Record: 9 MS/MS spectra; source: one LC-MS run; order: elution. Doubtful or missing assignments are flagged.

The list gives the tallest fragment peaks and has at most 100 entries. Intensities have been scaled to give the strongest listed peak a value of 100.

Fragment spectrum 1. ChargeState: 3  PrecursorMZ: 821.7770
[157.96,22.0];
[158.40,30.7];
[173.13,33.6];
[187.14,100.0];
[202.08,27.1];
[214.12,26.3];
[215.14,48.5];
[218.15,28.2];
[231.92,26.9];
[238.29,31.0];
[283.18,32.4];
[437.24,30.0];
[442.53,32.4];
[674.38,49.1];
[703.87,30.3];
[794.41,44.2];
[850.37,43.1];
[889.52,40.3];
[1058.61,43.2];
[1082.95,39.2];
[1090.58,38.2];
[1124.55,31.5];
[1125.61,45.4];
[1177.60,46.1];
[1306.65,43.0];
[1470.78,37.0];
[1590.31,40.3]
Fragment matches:
218.15 y2
674.38 y6
1090.58 y10
1177.60 y11
1306.65 y12
215.14 b2
1058.61 b10
187.14 a2
Candidates, best first:
1. TLTGKTITLEVESSDTIDNVKAK, probability 90%
Bonds covered: 7 of 22
From protein: Ubiquitin-like domain-containing protein (BVRB_7g179910, A0A0J8B6U9)

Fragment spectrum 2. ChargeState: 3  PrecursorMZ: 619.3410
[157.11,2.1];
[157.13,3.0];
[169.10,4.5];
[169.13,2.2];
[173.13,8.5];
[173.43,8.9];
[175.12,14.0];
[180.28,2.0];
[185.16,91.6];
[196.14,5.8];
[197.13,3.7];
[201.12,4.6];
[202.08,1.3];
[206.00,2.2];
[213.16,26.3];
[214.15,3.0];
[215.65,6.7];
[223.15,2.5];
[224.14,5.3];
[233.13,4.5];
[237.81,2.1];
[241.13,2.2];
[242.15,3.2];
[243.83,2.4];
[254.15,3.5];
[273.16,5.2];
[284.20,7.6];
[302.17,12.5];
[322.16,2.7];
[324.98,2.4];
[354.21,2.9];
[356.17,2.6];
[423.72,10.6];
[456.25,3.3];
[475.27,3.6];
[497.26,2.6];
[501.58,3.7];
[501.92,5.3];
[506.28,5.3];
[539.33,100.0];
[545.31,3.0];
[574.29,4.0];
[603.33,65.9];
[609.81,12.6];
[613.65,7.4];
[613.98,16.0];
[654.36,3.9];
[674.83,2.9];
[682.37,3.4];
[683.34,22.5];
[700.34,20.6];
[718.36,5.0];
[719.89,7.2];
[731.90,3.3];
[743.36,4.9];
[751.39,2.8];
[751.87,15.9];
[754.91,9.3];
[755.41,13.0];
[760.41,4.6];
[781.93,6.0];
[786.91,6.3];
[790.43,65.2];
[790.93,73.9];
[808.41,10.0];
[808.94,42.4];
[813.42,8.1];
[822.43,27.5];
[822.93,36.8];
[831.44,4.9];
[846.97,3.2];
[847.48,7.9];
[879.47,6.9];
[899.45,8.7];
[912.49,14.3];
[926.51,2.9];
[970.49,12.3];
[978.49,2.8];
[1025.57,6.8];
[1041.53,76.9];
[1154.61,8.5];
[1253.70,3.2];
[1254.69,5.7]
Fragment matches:
175.12 y1
322.16 y2
506.28 y4
603.33 y5
302.17 y5 2+
718.36 y6
831.44 y7
751.39 y13 2+
786.91 y14 2+
822.43 y15 2+
213.16 b2
284.20 b3
912.49 b9
1025.57 b10
157.11 y1-H2O
539.33 y5-CH4SO
654.36 y6-CH4SO
813.42 y7-H2O
926.51 y8-H2O
754.91 y14-CH4SO 2+
790.43 y15-CH4SO 2+
185.16 a2
755.41 y14-CH4SO 2+ M+1
790.93 y15-CH4SO 2+ M+1
822.93 y15 2+ M+1
Candidates, best first:
1. VIAATNRADILDPALM[Oxidation]R, probability 99%
Bonds covered: 10 of 16
From protein: AAA+ ATPase domain-containing protein (BVRB_4g075850, A0A0J8FEH2)

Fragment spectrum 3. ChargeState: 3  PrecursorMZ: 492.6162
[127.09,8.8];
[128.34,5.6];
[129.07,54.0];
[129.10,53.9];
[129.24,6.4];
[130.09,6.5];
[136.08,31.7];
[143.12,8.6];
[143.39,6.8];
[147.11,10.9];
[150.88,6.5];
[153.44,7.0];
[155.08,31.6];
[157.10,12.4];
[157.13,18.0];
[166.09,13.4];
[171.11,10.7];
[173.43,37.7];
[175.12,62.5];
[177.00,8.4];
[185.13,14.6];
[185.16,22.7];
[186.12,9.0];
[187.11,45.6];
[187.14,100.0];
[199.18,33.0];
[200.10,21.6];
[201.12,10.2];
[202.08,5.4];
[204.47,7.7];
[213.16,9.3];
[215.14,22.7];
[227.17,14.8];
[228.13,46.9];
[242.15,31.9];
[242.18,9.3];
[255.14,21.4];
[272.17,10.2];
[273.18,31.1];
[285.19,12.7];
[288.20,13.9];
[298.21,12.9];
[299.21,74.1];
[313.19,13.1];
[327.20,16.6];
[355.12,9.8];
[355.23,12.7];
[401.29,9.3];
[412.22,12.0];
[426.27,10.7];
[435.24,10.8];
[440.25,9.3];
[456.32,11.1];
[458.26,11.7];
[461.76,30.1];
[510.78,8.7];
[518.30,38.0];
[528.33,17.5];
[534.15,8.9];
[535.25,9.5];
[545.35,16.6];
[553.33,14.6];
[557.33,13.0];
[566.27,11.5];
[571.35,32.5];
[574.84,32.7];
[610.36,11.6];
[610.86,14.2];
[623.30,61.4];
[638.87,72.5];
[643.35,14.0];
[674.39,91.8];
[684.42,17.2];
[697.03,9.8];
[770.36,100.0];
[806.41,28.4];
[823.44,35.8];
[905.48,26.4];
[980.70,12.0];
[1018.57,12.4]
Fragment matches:
175.12 y1
545.35 y4
273.18 y4 2+
823.44 y6
412.22 y6 2+
461.76 y7 2+
518.30 y8 2+
574.84 y9 2+
610.36 y10 2+
638.87 y11 2+
674.39 y12 2+
129.07 b2
200.10 b3
528.33 y4-NH3
643.35 y5-NH3
806.41 y6-NH3
905.48 y7-NH3
1018.57 y8-NH3
242.15 int GAL
298.21 int ALL
313.19 int AGAL
355.23 int GALL
136.08 imm. Y
610.86 y10 2+ M+1
Candidates, best first:
1. GAAGALLVYDITRR, probability 99%
Bonds covered: 9 of 13

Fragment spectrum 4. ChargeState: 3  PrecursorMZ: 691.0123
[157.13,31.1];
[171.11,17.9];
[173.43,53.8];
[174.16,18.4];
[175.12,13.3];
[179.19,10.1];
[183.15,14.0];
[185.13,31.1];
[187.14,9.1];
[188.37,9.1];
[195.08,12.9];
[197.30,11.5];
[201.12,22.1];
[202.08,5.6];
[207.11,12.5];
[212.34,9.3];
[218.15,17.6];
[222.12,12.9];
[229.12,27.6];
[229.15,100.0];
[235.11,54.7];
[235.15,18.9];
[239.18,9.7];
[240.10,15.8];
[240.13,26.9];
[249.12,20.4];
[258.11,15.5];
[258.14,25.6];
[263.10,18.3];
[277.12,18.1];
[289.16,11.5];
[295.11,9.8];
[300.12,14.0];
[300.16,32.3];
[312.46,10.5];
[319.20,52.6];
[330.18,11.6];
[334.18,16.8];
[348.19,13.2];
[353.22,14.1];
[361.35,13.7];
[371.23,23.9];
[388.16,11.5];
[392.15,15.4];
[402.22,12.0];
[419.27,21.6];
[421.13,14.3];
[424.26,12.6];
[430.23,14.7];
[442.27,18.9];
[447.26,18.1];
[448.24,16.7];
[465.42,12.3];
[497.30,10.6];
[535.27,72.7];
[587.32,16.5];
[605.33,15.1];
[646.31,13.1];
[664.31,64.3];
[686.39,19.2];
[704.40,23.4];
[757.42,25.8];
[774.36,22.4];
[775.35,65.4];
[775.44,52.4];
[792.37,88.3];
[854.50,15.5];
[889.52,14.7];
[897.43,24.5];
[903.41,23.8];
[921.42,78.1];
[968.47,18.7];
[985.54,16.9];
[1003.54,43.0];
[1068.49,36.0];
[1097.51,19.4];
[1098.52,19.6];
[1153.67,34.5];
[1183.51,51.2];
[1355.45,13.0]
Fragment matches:
218.15 y2
319.20 y3
448.24 y4
535.27 y5
664.31 y6
792.37 y7
921.42 y8
1068.49 y9
1183.51 y10
258.14 b2
371.23 b3
442.27 b4
605.33 b5
704.40 b6
775.44 b7
1003.54 b9
201.12 y2-NH3
430.23 y4-H2O
646.31 y6-H2O
774.36 y7-H2O
775.35 y7-NH3
903.41 y8-H2O
240.13 b2-H2O
353.22 b3-H2O
424.26 b4-H2O
587.32 b5-H2O
686.39 b6-H2O
757.42 b7-H2O
985.54 b9-H2O
157.13 int LA-CO
171.11 int VA
185.13 int LA
207.11 int AY-CO
229.12 int LD
235.11 int AY
240.10 int EQ-H2O
249.12 int FE-CO
258.11 int EQ
263.10 int DF
277.12 int FE
300.16 int ALD
334.18 int AYV
348.19 int LAY
392.15 int DFE
447.26 int LAYV
Candidates, best first:
1. EKLAYVALDFEQESETAK, probability 99%
Bonds covered: 15 of 17

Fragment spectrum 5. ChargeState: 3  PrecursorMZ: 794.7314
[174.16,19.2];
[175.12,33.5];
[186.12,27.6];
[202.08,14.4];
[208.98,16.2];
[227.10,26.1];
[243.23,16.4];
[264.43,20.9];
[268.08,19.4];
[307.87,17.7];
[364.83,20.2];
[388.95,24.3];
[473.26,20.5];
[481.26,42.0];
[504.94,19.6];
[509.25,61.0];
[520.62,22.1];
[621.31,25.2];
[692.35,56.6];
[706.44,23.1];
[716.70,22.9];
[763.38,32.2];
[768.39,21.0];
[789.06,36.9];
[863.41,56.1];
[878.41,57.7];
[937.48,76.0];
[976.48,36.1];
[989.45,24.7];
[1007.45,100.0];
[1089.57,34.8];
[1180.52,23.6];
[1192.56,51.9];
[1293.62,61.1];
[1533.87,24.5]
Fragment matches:
175.12 y1
621.31 y5
692.35 y6
763.38 y7
878.41 y8
1007.45 y9
1192.56 y11
1293.62 y12
937.48 y17 2+
509.25 b4
863.41 b7
976.48 b8
1089.57 b9
481.26 a4
789.06 precursor-NH3 3+
186.12 int GK
227.10 int PE
Candidates, best first:
1. [Gln->pyro-Glu]-QLFHPEQLLTGKEDAANNFAR, probability 65%
2. [Gln->pyro-Glu]-QLFHPEQLITGKEDAANNFAR, probability 30%

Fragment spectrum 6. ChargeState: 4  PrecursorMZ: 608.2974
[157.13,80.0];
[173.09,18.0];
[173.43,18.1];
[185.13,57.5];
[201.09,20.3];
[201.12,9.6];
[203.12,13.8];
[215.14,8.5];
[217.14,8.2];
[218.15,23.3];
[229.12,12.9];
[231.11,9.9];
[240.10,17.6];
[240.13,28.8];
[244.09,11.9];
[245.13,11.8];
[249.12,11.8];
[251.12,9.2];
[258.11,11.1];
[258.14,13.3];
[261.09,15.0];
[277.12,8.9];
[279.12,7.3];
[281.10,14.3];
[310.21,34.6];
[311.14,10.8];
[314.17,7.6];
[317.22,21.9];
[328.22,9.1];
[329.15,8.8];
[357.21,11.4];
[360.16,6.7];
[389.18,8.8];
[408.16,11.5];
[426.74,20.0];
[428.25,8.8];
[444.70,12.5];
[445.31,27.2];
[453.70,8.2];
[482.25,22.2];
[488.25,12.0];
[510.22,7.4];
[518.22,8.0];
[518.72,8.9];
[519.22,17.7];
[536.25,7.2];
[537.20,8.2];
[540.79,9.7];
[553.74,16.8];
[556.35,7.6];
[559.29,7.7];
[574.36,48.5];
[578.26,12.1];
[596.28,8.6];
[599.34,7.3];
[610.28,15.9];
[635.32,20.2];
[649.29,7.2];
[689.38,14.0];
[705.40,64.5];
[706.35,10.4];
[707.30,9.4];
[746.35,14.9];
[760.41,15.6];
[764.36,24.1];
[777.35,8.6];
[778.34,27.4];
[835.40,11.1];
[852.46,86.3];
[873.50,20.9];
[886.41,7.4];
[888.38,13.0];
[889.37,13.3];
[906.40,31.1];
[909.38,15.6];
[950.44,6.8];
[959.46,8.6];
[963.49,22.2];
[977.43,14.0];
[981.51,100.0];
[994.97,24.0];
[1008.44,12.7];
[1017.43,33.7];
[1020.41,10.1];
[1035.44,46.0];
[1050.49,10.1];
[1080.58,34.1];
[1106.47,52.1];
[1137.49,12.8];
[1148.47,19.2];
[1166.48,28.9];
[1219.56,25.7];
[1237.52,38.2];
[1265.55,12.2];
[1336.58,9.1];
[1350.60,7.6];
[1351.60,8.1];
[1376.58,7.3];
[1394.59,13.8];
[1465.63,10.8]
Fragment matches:
218.15 y2
317.22 y3
445.31 y4
574.36 y5
705.40 y6
852.46 y7
426.74 y7 2+
981.51 y8
1080.58 y9
540.79 y9 2+
959.46 y15 2+
994.97 y16 2+
185.13 b2
314.17 b3
1219.56 b10
610.28 b10 2+
1350.60 b11
201.12 y2-NH3
556.35 y5-H2O
963.49 y8-H2O
482.25 y8-H2O 2+
1050.49 y17-NH3 2+
157.13 a2
173.09 int AE-CO
201.09 int AE
203.12 int MV-CO
229.12 int VE
231.11 int MV
240.10 int EQ-H2O
240.13 int EK-H2O
249.12 int EF-CO
251.12 int FM-CO
258.11 int EQ
258.14 int EK
261.09 int EM
277.12 int EF
279.12 int FM
311.14 int AEQ-H2O
329.15 int AEQ
357.21 int EKV
360.16 int EMV
389.18 int MEK
408.16 int EFM
428.25 int EKVA
488.25 int MEKV
536.25 int FMEK
537.20 int EFME
578.26 int ERYE
1351.60 b11 M+1
Candidates, best first:
1. LAEQAERYEEMVEFMEKVAK, probability 99%
Bonds covered: 13 of 19
From protein: 14-3-3 domain-containing protein (BVRB_6g155820, A0A0J8BBQ5)

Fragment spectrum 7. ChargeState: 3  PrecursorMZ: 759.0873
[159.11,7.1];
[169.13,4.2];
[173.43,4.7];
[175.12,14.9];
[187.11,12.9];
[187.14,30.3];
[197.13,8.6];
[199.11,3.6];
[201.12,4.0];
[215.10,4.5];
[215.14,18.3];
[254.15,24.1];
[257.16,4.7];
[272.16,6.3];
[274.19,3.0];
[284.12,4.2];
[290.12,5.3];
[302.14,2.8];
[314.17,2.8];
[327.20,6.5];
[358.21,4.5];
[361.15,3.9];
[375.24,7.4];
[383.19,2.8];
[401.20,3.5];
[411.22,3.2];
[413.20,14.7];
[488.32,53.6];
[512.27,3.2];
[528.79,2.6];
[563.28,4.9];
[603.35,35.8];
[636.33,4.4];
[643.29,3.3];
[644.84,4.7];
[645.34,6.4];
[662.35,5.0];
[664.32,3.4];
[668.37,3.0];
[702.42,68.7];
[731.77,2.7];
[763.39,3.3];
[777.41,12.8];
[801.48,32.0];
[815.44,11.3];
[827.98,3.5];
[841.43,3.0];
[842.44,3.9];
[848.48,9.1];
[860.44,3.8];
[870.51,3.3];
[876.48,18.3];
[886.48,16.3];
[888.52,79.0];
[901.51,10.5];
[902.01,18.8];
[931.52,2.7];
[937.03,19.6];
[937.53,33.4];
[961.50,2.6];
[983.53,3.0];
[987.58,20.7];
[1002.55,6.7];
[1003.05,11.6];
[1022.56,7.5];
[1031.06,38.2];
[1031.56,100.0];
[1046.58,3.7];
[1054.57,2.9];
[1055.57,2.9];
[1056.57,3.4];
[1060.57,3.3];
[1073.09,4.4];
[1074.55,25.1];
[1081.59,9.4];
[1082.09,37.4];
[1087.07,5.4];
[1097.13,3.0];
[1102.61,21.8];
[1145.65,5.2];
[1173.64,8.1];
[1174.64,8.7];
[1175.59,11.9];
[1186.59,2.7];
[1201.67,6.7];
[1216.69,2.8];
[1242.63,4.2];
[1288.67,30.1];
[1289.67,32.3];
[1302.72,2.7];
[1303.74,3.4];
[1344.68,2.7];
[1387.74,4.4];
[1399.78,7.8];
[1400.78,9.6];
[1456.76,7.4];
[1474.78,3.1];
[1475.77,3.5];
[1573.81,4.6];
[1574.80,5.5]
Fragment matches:
175.12 y1
274.19 y2
375.24 y3
488.32 y4
603.35 y5
702.42 y6
801.48 y7
888.52 y8
987.58 y9
1102.61 y10
1201.67 y11
1302.72 y12
1399.78 y13
827.98 y15 2+
901.51 y16 2+
937.03 y17 2+
1002.55 y18 2+
1031.06 y19 2+
1081.59 y20 2+
215.14 b2
272.16 b3
777.41 b7
876.48 b8
1173.64 b11
1288.67 b12
644.84 b12 2+
1387.74 b13
1474.78 b14
257.16 y2-NH3
358.21 y3-NH3
870.51 y8-H2O
1022.56 y19-NH3 2+
197.13 b2-H2O
254.15 b3-H2O
1056.57 b10-H2O
528.79 b10-H2O 2+
1456.76 b14-H2O
187.14 a2
848.48 a8
1145.65 a11
159.11 int VS-CO
187.11 int VS
199.11 int PT
201.12 int TV
215.10 int VD
284.12 int DVS-H2O
290.12 int TGM
302.14 int DVS
314.17 int VDV
361.15 int TGMA
401.20 int VDVS
413.20 int PTVD
512.27 int PTVDV
645.34 b12 2+ M+1
902.01 y16 2+ M+1
937.53 y17 2+ M+1
1003.05 y18 2+ M+1
1174.64 b11 M+1
1289.67 b12 M+1
1400.78 y13 M+1
1475.77 b14 M+1
Candidates, best first:
1. LTGMAFRVPTVDVSVVDLTVR, probability 99%
Bonds covered: 20 of 20
From protein: Glyceraldehyde-3-phosphate dehydrogenase (A3FMH0)

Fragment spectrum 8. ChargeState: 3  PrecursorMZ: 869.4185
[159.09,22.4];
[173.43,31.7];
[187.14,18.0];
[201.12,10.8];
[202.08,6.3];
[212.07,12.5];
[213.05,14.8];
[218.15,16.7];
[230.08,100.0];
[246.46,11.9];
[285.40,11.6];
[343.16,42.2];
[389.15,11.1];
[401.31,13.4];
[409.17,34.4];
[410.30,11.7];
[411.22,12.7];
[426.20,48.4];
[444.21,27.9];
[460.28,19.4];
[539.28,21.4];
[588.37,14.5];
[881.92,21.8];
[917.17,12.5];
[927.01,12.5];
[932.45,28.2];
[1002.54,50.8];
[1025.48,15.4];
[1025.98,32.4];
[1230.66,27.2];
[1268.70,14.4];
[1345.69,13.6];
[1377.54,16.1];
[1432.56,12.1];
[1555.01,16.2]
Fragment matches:
218.15 y2
460.28 y4
588.37 y5
1002.54 y9
1230.66 y11
1345.69 y12
881.92 y16 2+
932.45 y17 2+
1025.48 y18 2+
230.08 b2
343.16 b3
444.21 b4
201.12 y2-NH3
212.07 b2-H2O
213.05 b2-NH3
426.20 b4-H2O
539.28 b5-H2O
159.09 imm. W
1025.98 y18 2+ M+1
Candidates, best first:
1. DNLTLWTSDNTDEVGDEIKELAK, probability 99%
Bonds covered: 12 of 22
From protein: 14-3-3 domain-containing protein (BVRB_6g155820, A0A0J8BBQ5)

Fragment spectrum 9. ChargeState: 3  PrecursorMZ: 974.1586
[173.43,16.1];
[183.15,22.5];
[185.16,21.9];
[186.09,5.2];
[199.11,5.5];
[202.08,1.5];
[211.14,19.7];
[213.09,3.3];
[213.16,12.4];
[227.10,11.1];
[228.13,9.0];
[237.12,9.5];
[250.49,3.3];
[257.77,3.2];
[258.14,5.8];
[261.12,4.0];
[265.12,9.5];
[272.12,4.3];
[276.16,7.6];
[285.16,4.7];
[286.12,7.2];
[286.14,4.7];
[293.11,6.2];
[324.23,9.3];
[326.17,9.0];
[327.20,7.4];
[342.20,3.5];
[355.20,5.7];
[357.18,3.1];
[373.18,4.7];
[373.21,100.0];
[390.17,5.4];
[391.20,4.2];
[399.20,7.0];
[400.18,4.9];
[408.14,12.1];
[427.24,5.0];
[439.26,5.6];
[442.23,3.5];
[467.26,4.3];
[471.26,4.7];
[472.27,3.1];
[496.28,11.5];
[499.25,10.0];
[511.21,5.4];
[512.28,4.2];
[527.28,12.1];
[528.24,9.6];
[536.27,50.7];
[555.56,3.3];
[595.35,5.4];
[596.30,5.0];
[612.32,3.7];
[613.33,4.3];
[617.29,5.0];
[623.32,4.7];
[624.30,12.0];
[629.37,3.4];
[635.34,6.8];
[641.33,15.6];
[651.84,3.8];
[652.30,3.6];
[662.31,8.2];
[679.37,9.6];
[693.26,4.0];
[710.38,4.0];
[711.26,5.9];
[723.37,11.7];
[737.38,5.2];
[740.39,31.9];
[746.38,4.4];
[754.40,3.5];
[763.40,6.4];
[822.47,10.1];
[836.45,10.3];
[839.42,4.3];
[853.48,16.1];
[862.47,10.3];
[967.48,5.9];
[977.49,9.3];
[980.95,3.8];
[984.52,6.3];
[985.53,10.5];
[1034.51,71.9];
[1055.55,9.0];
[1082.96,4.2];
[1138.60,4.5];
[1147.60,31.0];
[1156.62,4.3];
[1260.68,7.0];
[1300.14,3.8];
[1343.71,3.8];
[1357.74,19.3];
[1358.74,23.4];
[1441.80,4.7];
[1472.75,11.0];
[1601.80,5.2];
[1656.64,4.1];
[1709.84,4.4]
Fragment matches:
276.16 y2
373.21 y3
536.27 y4
635.34 y5
763.40 y6
862.47 y7
977.49 y8
1034.51 y9
1147.60 y10
1260.68 y11
1357.74 y12
679.37 y12 2+
1472.75 y13
1601.80 y14
213.16 b2
342.20 b3
527.28 b5
641.33 b6
740.39 b7
853.48 b8
984.52 b9
1055.55 b10
258.14 y2-H2O
355.20 y3-H2O
624.30 b6-NH3
723.37 b7-NH3
836.45 b8-NH3
1138.60 b11-H2O
185.16 a2
613.33 a6
183.15 int PL-CO
186.09 int NA
199.11 int PE-CO
211.14 int PL
213.09 int DP
227.10 int PE
228.13 int VQ
237.12 int TY-CO
261.12 int YP
265.12 int TY
272.12 int GDV
285.16 int ANV
286.14 int LGD
293.11 int YE
324.23 int PLL
326.17 int DPL
327.20 int NVI
357.18 int IEN
390.17 int YPE
391.20 int QVY
399.20 int NANV
400.18 int GDVQ
408.14 int YED
439.26 int DPLL
442.23 int DVQV
496.28 int PLLGD
595.35 int PLLGDV
1358.74 y12 M+1
Candidates, best first:
1. VIENANVIMATYEDPLLGDVQVYPEK, probability 99%
Bonds covered: 21 of 25
From protein: Elongation factor 2 (O23755)

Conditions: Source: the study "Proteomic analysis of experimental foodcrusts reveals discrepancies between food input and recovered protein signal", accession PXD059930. The sample was digested using trypsin. Fragmentation: HCD; instrument: Orbitrap Fusion.